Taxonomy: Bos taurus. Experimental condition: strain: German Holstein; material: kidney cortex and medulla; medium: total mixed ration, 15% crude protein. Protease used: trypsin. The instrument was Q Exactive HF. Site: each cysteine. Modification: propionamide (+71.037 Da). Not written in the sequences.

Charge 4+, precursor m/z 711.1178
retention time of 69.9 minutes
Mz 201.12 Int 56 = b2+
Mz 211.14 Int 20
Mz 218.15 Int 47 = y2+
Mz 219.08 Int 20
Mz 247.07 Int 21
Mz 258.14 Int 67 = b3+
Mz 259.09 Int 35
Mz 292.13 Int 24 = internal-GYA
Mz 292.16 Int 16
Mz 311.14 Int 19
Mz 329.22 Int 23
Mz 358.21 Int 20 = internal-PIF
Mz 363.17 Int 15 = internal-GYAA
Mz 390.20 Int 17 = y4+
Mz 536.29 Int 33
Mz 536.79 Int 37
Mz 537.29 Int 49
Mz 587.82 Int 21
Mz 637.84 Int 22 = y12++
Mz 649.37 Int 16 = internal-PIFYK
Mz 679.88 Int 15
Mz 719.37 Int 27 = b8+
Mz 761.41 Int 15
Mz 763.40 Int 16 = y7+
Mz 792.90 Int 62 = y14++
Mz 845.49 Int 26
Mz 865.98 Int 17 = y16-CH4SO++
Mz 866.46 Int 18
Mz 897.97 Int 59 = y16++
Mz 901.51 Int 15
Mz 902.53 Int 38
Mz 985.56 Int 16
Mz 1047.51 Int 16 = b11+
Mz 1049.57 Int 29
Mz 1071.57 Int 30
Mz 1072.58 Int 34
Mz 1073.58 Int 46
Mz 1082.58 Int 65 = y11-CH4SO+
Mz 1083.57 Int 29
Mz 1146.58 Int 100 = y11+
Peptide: SLGVGYAAVDNPIFYKPNTAM(ox)LLGDAK 90%
Theoretical neutral mass: 2840.4419 Da; Explained intensity: 52%; Bonds covered: 10 of 26; Organism: Bos taurus; Precursor neutral mass: 2840.442 Da; Residues whose order the peaks leave open: S1-L2, V4-A8, V9-N11, P12-I13, F14-Y15, P17-A20, M21-L23, G24-D25, A26-K27